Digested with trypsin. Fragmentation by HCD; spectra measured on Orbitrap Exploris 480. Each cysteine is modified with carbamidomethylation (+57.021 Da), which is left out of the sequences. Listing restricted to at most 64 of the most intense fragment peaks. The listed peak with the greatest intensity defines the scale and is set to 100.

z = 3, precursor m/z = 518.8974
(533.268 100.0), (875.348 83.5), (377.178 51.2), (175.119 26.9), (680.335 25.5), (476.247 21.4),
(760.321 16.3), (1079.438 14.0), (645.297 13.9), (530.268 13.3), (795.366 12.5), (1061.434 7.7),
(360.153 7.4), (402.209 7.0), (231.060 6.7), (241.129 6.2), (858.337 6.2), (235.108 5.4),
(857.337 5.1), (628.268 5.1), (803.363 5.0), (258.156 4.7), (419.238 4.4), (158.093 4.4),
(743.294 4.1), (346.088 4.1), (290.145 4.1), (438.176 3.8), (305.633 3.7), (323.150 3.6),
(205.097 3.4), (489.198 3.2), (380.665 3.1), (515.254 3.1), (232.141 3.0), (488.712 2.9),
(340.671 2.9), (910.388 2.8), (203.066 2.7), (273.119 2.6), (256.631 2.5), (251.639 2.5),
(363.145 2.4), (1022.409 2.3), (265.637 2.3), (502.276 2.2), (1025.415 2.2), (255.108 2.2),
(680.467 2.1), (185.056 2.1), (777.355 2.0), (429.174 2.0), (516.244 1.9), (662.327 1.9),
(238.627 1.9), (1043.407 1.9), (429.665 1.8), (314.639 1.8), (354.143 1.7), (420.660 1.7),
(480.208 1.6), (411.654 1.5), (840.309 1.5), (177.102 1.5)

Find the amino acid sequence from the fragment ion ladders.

The neutral mass of the precursor (m/z 518.8974, 3+) is 1553.670 Da.

y series, C-terminal residue first, counted from water plus a proton (19.018):
y1 175.119: +156.101 = R
y2 290.145: +115.026 = D
y3 377.178: +87.033 = S
y4 476.247: +99.069 = V
y5 533.268: +57.021 = G
y6 680.335: +147.067 = F
y7 795.366: +115.031 = D
y8 910.388: +115.022 = D
y9 1025.415: +115.027 = D
From the last y ion to the intact peptide (MH+): 529.26 = a gap, not read here

Series: b; read from: N-terminus; start: a proton (1.007):
b2 258.156: +257.149 = perhaps E + K, or R + T (order unknown)
b4 402.209: +144.053 = perhaps G + S (order unknown)
b5 530.268: +128.059 = Q
b6 645.297: +115.029 = D
b7 760.321: +115.024 = D
b8 875.348: +115.027 = D
b9 1022.409: +147.061 = F
b10 1079.438: +57.029 = G

These steps get as far as [257.149 Da][144.053 Da]QDDDFGVSDR, leaving the gaps open.

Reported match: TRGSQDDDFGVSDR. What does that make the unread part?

The gap of 257.149 is TR, calculated 257.149.
The gap of 144.053 is GS, calculated 144.053.
Peptide mass: 1553.671 Da (calculated).

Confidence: confident, 99%
Ions assigned: y5 (533.268) | b8 (875.348) | y3 (377.178) | y1 (175.119) | y6 (680.335) | y4 (476.247) | b7 (760.321) | b10 (1079.438) | b6 (645.297) | b5 (530.268) | y7 (795.366) | b10-H2O (1061.434) | y3-NH3 (360.153) | b4 (402.209) | int. DD (231.060) | b2-NH3 (241.129) | b8-H2O (857.337) | b6-NH3 (628.268) | b2 (258.156) | b3++ (158.093) | b7-NH3 (743.294) | int. DDD (346.088) | y2 (290.145) | b8++ (438.176) | b6++ (323.150) | int. FG (205.097) | b7++ (380.665) | y5-H2O (515.254) | y6++ (340.671) | y8 (910.388) | int. SD (203.066) | y2-NH3 (273.119) | b5-H2O++ (256.631) | b9 (1022.409) | b5++ (265.637) | a5 (502.276) | y9 (1025.415) | int. SD-H2O (185.056) | y7-H2O (777.355) | b8-H2O++ (429.174) | y5-NH3 (516.244) | y6-H2O (662.327) | y4++ (238.627) | b8-NH3++ (429.665) | b6-NH3++ (314.639) | int. FG-CO (177.102)